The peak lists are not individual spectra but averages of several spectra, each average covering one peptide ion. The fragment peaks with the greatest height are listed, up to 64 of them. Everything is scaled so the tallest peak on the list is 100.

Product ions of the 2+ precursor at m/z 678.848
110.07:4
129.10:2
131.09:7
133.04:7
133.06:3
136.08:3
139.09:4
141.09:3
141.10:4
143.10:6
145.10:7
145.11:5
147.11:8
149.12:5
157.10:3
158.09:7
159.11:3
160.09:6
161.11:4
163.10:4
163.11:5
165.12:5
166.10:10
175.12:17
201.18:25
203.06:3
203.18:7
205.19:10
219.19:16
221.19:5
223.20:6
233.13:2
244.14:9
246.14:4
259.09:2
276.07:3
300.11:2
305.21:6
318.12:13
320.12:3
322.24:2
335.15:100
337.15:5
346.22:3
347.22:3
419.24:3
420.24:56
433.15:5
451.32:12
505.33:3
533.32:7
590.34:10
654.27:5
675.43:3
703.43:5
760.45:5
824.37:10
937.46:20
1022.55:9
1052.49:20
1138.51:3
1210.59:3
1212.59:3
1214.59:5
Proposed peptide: (itraq8)-DIGLGFDC(cam)R (prob. 99%)
Modifications: an iTRAQ 8-plex tag on the N-terminus and carbamidomethylation on C8 | Calculated mass: 1355.6810 Da | Intensity explained: 53% | Cleavages seen: 7 of 8 | Protein: Protein YhjJ (yhjJ, P37648) | Position in protein: 320-328
Assigned peaks: 133.04: imm(C(cam)); 158.09: y1-17; 175.12: y1; 276.07: int DC(cam); 305.21: tag ion; 318.12: y2-17; 320.12: int GFD; 335.15: y2; 420.24: b1; 433.15: y3-17; 505.33: a2; 533.32: b2; 590.34: b3; 654.27: y5; 675.43: a4; 703.43: b4; 760.45: b5; 824.37: y7; 937.46: y8; 1022.55: b7

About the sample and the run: Source species: Escherichia coli. Method used for fragmentation: HCD.